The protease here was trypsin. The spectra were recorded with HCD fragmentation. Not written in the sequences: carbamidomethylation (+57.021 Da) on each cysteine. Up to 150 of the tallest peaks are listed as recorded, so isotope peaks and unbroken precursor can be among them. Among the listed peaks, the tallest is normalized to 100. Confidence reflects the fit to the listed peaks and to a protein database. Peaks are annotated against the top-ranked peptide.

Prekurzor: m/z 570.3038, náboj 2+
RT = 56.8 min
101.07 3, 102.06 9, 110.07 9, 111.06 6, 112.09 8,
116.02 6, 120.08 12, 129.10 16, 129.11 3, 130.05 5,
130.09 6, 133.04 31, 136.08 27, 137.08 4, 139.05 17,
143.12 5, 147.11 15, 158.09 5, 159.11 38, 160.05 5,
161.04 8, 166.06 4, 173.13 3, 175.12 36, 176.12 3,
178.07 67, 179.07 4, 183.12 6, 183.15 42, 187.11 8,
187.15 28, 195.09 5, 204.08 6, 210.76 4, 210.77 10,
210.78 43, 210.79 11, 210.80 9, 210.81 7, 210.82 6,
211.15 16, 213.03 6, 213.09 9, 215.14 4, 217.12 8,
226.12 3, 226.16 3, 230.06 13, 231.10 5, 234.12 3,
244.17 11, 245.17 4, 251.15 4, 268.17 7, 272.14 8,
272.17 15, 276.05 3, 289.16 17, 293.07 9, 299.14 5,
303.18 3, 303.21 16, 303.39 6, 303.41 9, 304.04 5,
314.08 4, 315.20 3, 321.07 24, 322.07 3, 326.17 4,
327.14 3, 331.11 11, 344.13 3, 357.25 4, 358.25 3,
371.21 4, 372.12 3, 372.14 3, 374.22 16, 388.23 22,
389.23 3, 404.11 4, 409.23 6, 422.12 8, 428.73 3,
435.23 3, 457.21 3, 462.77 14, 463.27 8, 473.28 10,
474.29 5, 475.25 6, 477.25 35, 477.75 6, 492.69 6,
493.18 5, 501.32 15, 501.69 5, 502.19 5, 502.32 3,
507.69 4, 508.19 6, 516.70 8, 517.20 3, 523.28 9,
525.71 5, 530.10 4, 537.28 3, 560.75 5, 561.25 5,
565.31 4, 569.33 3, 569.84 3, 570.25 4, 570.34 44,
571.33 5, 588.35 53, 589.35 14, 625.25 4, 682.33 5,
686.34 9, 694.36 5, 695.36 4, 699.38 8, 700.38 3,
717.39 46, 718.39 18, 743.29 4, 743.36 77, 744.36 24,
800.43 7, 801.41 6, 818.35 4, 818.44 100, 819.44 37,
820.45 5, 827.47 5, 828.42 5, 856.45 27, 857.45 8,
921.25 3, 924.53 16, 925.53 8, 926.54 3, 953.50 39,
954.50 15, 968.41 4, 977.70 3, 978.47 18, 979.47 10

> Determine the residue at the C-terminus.
R (arginine).

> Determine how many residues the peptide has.
10 residues long.

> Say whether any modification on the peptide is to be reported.
No.

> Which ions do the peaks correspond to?
y6 (743.36), y8 (953.50), a2 (159.11), y1 (175.12), y8 2+ (477.25), imm Y (136.08), y7 (856.45), y6 13C (744.36), y2 (272.17), y8 13C (954.50), imm H (110.07), y4 (523.28), y5 (686.34), y7 13C (857.45), b2 (187.11), imm R-NH3 (112.09), internal PLG (268.17), y3 (409.23), y8 2+ 13C (477.75), internal PLGYNH (682.33), y1-NH3 (158.09), imm Y 13C (137.08), y1 13C (176.12), y7 2+ (428.73)

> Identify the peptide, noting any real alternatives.
1. SVPLGYNHPR [near certain, 99%]

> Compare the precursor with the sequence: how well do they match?
m/z calculated: 570.3014. Resulting error: +4.1 ppm.

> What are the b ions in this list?
b2.

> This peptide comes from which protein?
(S)-3-amino-2-methylpropionate transaminase (Gabat, Q8MYV0), residues 90 to 99 (not unique: other genes encoding it, 1).